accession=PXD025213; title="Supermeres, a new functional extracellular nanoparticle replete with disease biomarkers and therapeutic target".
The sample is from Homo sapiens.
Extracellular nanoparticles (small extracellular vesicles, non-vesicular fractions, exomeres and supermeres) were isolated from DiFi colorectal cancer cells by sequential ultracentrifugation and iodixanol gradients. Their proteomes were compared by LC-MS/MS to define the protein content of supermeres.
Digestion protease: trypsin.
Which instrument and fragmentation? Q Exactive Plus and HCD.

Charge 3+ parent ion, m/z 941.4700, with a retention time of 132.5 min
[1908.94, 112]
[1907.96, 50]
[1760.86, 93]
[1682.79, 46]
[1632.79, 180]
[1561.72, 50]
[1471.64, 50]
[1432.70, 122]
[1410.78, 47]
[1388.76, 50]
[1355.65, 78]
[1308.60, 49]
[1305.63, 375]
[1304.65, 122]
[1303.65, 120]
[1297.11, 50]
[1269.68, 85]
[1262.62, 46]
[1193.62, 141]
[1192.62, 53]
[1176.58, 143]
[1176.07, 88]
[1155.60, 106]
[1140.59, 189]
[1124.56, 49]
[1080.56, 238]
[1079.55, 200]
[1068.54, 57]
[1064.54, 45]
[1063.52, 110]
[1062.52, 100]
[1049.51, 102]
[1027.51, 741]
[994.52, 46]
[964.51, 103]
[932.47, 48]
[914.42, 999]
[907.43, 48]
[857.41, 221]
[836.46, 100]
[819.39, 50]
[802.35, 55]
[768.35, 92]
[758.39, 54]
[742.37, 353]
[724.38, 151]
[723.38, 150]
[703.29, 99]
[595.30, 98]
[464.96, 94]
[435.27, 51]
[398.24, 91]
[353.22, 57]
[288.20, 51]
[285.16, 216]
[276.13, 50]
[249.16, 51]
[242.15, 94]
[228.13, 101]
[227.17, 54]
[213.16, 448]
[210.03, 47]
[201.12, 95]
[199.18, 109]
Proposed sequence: IVSGDSENLFKAEEYILGDFC(cam)FLR
Assignment confidence: 99%
Modified residues: carbamidomethylation on C21; Formula: C128H192N30O40S; Calculated mass: 2821.3633 Da; Precursor mass error: +8.8 ppm; Bond coverage: 17 of 23; Source protein: Protocadherin Fat 1 (FAT1, Q14517); Order not fixed by the main ion series: I1-V2, S3-D5, S6-N8, L23-R24
What each peak is:
* 199.18 = internal IL-CO
* 213.16 = b2
* 227.17 = internal IL
* 228.13 = internal NL
* 288.20 = y2
* 435.27 = y3
* 595.30 = y4
* 742.37 = y5
* 802.35 = b8
* 857.41 = y6
* 914.42 = y7
* 1027.51 = y8
* 1062.52 = b10
* 1063.52 = b10 isotope
* 1140.59 = y9
* 1176.07 = y19++
* 1176.58 = y19++ isotope
* 1297.11 = y22-NH3++
* 1303.65 = y10
* 1304.65 = y10 isotope
* 1305.63 = y22++
* 1432.70 = y11
* 1561.72 = y12
* 1632.79 = y13
* 1682.79 = b15
* 1760.86 = y14
* 1907.96 = y15
* 1908.94 = b17